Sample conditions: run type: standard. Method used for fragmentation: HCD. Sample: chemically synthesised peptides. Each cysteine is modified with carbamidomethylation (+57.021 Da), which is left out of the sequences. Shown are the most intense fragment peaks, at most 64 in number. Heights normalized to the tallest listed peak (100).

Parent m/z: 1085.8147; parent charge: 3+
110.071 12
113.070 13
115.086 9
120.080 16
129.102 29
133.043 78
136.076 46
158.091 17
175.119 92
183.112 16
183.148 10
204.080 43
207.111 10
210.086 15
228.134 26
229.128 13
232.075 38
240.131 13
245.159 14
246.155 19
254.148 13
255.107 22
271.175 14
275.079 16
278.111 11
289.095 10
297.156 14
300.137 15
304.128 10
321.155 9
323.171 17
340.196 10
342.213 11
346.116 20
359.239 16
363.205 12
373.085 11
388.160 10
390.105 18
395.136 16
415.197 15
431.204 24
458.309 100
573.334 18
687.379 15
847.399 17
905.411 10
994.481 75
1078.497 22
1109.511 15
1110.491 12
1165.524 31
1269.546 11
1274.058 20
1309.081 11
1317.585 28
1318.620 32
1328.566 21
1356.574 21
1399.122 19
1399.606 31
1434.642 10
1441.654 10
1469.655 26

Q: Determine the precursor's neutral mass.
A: 3254.422 Da, from (m/z − 1.00728) × 3.

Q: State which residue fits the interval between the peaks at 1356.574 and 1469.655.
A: The observed gap, 113.081, agrees with the residue mass of leucine or isoleucine (L/I), 113.084.

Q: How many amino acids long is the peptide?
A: 30 amino acid residues.

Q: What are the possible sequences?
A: GGLCAYSGGAGYVRSSQDLSCDFCNDVLAR
Conf.: 99%

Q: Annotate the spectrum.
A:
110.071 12 unknown
113.070 13 unknown
115.086 9 unknown
120.080 16 immonium F
129.102 29 unknown
133.043 78 immonium C(cam)
136.076 46 immonium Y
158.091 17 y1-NH3
175.119 92 y1
183.112 16 unknown
183.148 10 unknown
204.080 43 int. CA-CO
207.111 10 unknown
210.086 15 unknown
228.134 26 b3
229.128 13 y2-NH3
232.075 38 int. CA
240.131 13 unknown
245.159 14 unknown
246.155 19 y2
254.148 13 unknown
255.107 22 unknown
271.175 14 unknown
275.079 16 int. CN
278.111 11 unknown
289.095 10 unknown
297.156 14 unknown
300.137 15 unknown
304.128 10 unknown
321.155 9 unknown
323.171 17 unknown
340.196 10 unknown
342.213 11 y3-NH3
346.116 20 unknown
359.239 16 y3
363.205 12 unknown
373.085 11 unknown
388.160 10 b4
390.105 18 int. CND
395.136 16 int. CAY
415.197 15 y7-H2O 2+
431.204 24 unknown
458.309 100 y4
573.334 18 y5
687.379 15 y6
847.399 17 y7
905.411 10 unknown
994.481 75 y8
1078.497 22 unknown
1109.511 15 y9
1110.491 12 unknown
1165.524 31 unknown
1269.546 11 y10
1274.058 20 y23 2+
1309.081 11 y24-NH3 2+
1317.585 28 y24 2+
1318.620 32 unknown
1328.566 21 unknown
1356.574 21 y11
1399.122 19 y25 2+
1399.606 31 unknown
1434.642 10 y26 2+
1441.654 10 unknown
1469.655 26 y12

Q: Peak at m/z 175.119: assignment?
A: That's y1 at m/z 175.119, in other words the last residue (R), charge 1+.

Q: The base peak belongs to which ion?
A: The peak at m/z 458.309 comes from y4, that is, the last 4 residues (VLAR), charge 1+.

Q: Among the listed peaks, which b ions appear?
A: b3 and b4.

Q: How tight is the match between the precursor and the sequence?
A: The expected m/z is 1085.8133, making the error +1.3 ppm.